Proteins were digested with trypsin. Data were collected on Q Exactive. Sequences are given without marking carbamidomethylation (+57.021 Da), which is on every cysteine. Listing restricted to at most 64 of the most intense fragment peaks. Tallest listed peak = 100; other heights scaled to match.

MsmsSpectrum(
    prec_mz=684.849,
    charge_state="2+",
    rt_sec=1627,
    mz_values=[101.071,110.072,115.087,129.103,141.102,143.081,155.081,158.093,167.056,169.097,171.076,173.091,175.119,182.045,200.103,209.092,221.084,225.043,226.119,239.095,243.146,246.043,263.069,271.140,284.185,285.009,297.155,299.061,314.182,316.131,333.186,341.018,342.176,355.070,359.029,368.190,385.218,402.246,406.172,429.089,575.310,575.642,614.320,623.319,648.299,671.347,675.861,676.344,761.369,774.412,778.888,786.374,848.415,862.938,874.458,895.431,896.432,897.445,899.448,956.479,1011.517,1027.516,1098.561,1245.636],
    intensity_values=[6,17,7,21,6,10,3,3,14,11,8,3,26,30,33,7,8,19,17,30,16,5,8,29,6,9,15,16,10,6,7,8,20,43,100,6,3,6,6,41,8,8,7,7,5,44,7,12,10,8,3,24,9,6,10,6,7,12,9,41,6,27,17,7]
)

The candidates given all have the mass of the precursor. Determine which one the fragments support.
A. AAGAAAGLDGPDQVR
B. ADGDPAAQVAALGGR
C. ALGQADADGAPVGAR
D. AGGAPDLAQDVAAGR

Which one? A, AAGAAAGLDGPDQVR. Compare the matched b and y ions: 13 for A, 2 for B, 3 for C and 1 for D.

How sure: 0.99
Peak identities: 175.119 y1, 402.246 y3, 614.320 y5, 671.347 y6, 786.374 y7, 899.448 y8, 956.479 y9, 1027.516 y10, 1098.561 y11, 143.081 b2, 200.103 b3, 271.140 b4, 342.176 b5, 158.093 y1-NH3, 385.218 y3-NH3, 115.087 a2, 243.146 a4, 314.182 a5, 101.071 imm. Q